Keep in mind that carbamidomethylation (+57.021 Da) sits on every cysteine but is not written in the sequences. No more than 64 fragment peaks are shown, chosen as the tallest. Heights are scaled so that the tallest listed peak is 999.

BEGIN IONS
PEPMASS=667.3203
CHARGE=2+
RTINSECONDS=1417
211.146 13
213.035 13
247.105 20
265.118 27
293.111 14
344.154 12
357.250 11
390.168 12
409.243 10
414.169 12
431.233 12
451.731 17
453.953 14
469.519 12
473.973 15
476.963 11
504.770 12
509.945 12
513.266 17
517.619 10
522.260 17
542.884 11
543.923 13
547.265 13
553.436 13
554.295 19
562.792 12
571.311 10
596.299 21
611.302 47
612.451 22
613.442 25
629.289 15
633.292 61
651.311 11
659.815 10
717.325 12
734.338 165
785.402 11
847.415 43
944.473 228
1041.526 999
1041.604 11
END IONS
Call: EYPPITSDQQR (confident)
Mods: none | Calculated monoisotopic mass: 1332.6310 Da | Intensity explained: 78% | From protein: Occludin (OCLN, A2VE81) | Protein positions: 419-429 | Observed mass: 1332.626 Da | Residues whose order the peaks leave open: E1-Y2, S7-D8, Q9-R11
Fragment matches:
y9	1041.526
y8	944.473
y6	734.338
y5	633.292
int PPITSD	611.302
y7	847.415
a2	265.118
b2	293.111
y3	431.233
b3	390.168
int PPIT	409.243

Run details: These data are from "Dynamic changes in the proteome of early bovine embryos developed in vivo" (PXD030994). Source species: Bos taurus. Proteins were cut into peptides with trypsin. Recorded on timsTOF Pro.